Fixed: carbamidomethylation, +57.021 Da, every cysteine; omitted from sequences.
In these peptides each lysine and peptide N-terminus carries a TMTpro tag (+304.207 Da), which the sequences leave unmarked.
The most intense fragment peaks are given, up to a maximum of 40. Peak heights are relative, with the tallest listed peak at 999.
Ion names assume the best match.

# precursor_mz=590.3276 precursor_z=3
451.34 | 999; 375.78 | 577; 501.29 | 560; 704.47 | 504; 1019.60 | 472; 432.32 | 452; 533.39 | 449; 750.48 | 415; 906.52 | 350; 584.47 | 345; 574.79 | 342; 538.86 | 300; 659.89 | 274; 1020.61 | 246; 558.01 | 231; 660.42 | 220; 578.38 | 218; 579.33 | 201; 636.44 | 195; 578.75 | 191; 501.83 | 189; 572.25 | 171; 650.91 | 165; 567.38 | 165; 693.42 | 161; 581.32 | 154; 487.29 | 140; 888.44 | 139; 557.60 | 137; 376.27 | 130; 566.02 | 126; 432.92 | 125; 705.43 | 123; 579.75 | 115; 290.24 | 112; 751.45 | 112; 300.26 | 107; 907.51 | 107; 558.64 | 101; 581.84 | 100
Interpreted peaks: 432.92 is y8^2+, 451.34 is y1, 501.29 is b8-18^2+, 538.86 is b9^2+, 567.38 is b10^2+, 578.38 is b2, 584.47 is prec-18^3+, 636.44 is y4, 650.91 is b13-18^2+, 659.89 is b13^2+, 693.42 is y5, 750.48 is y6, 751.45 is y6 isotope, 888.44 is b6-17, 1019.60 is b8
Peptide: SWGGGRGGGGGAGK (prob. 85%) or something unlisted (prob. 15%)
PTMs: only the fixed ones
Matched intensity: 45%
Bonds covered: 6 of 13
Protein match: RNA 2'-O-methyltransferase FBLL1 (FBLL1, A6NHQ2)
Residues: 22-35
Neutral mass: 1767.961 Da
Termini: one end was not made by the enzyme
Order not fixed by the main ion series: S1-W2, G3-R6, G11-G13

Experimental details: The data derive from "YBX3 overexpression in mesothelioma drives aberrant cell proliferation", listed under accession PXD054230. Biological source: Homo sapiens. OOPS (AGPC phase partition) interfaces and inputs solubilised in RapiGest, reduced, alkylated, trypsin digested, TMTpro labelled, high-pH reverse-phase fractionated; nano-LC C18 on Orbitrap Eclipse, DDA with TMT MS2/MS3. Recorded for this sample: material: cultured cells; extract: OOPS interface (RNA-bound proteins); mixed conditions: mesothelioma patient-derived cell lines 7T, 8T, 13T and healthy primary control cells. The proteins were cleaved with trypsin. The fragmentation method was CID. Fragment tolerance: 0.5 m/z.